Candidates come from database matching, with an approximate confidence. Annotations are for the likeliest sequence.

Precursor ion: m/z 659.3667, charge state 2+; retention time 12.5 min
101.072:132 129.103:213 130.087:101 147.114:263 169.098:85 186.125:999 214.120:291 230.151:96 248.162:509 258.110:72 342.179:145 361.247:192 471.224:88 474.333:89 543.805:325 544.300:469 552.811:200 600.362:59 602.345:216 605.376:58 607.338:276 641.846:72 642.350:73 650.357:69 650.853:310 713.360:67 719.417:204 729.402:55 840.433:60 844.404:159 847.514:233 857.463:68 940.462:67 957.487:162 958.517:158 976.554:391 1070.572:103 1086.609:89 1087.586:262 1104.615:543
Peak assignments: 186.125 a2 | 1104.615 y9 | 248.162 y2 | 544.300 y9-NH3^2 | 976.554 y8 | 543.805 y9-H2O^2 | 650.853 precursor-NH3^2 | 214.120 b2 | 147.114 y1 | 1087.586 y9-NH3 | 847.514 y7 | 602.345 y10^2 | 129.103 y1-H2O | 719.417 y6 | 552.811 y9^2 | 361.247 y3 | 957.487 b8 | 844.404 b7 | 342.179 b3 | 101.072 immonium Q | 1070.572 b9 | 130.087 y1-NH3 | 230.151 y2-H2O | 474.333 y4 | 1086.609 y9-H2O | 471.224 b4 | 258.110 QE internal | 650.357 precursor-H2O^2 | 940.462 b8-NH3 | 713.360 b6 | 605.376 y5
Sequence: NVQEKNMLLTK
Confidence: 0.99
Modifications: none | Molecular formula: C56H100N16O18S | Theoretical neutral mass: 1316.7122 Da | Matched intensity: 89% | Cleavages seen: 10 of 10 | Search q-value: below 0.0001 | Precursor neutral mass: 1316.719 Da

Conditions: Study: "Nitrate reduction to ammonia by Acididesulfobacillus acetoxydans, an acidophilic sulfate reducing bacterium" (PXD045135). The biological material was derived from Acididesulfobacillus acetoxydans. Enzymatic digestion was performed using trypsin. The spectra come from Orbitrap Exploris 480, and fragmentation was by HCD.